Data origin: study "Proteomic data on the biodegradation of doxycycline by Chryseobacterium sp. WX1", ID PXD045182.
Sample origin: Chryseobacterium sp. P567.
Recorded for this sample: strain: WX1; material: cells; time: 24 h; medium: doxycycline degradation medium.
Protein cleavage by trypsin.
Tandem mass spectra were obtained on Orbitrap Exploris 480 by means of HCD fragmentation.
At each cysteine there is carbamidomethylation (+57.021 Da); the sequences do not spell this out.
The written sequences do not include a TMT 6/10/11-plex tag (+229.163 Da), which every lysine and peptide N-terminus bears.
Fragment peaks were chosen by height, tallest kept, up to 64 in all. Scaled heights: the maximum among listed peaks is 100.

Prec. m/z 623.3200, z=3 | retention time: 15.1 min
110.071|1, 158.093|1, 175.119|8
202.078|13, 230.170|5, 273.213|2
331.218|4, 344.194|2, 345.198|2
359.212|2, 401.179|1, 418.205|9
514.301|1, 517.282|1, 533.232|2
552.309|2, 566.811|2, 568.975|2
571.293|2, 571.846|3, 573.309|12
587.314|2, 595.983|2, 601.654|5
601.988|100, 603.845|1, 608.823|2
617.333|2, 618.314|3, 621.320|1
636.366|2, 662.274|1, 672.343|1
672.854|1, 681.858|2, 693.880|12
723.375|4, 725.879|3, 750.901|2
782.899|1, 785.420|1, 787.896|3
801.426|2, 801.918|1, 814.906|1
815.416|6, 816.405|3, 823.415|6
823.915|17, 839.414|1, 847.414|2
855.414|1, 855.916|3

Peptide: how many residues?
Residues: 11.

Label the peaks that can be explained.
y1 +R	175.119
y3 +NE	418.205
y4 +D	533.232
y5 +E	662.274
y7^2 +LK	566.811
y8^2 +T	617.333
y9^2 +E	681.858
b1 +E	359.212
b6^2	603.845
b8^2 +ED	725.879
b9^2 +N	782.899
b10^2 +E	847.414
y1-NH3	158.093
y3-NH3	401.179
y8-NH3^2	608.823
y9-H2O^2	672.854
b3-CH4SO	571.293
b4-CH4SO	672.343
b5-CH4SO	785.420
a1	331.218
precursor-CH4SO^3	601.988
cleaved tag	230.170

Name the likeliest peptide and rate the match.
- EM(ox)ETLKEDNER (high, 99%)

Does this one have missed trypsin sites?
1 found, after K6.

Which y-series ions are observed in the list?
y1, y3, y4, y5, y7, y8 and y9.